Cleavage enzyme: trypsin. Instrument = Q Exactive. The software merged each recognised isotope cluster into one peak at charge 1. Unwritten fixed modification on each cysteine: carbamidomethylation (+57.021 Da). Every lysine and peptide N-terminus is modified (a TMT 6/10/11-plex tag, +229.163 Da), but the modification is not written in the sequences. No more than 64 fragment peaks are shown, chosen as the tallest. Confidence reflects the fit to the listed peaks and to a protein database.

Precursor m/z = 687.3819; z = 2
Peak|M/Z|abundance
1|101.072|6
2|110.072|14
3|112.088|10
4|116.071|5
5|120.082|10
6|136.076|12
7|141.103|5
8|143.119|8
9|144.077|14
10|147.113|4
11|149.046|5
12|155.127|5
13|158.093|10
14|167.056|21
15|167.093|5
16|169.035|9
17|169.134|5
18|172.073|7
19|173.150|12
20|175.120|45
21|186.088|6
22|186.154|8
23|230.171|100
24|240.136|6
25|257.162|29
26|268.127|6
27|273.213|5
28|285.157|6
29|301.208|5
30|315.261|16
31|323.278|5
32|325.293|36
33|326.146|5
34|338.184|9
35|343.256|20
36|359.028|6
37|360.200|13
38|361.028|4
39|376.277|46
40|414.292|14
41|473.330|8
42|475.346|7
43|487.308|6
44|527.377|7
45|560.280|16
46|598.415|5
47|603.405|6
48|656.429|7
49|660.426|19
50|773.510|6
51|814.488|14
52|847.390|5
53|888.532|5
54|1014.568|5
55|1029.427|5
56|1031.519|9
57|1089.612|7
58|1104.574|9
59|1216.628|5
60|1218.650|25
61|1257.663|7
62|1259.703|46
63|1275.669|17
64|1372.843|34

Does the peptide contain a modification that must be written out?
Negative.

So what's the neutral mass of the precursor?
M = (m/z − 1.00728) × 2 = 1372.749 Da.

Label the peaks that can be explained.
175.120 -> y1, 360.200 -> y3, 560.280 -> y5, 847.390 -> y8, 1031.519 -> y10, 343.256 -> b1, 414.292 -> b2, 527.377 -> b3, 598.415 -> b4, 814.488 -> b6, 1014.568 -> b8, 158.093 -> y1-17, 315.261 -> a1, 101.072 -> immonium Q, 112.088 -> immonium R-17, 230.171 -> intact tag

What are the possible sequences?
LALATDAEGQR (confidence 99%)

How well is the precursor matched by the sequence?
We calculate m/z 687.3829, so the error is -1.5 ppm.

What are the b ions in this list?
b1, b2, b3, b4, b6 and b8.